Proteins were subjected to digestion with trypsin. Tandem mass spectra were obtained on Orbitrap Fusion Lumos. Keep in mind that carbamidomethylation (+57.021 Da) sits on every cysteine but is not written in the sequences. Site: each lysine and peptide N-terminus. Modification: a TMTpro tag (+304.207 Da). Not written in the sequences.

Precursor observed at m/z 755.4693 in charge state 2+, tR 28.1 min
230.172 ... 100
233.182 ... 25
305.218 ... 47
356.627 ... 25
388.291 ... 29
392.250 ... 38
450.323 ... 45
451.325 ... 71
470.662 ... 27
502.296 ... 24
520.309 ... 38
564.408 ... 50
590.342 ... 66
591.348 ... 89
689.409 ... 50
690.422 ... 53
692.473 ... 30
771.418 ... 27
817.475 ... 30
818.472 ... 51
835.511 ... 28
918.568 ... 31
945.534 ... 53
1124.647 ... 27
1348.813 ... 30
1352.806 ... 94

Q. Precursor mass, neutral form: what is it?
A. 1508.924 Da, obtained as 2 × (m/z − 1.00728).

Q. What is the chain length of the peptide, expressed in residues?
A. It has 8 residues.

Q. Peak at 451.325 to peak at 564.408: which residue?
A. The separation is 113.083, consistent with leucine or isoleucine (L/I) at residue mass 113.084.

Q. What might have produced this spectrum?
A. SQAVQQLK
Posterior probability: 99%

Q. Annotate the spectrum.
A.
mz,ion
451.325,y1
564.408,y2
692.473,y3
392.250,b1
520.309,b2
591.348,b3
690.422,b4
818.472,b5
502.296,b2-H2O
305.218,tag ion

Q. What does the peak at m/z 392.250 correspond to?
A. You are looking at b1 at m/z 392.250, which corresponds to the first residue (S), charge 1+.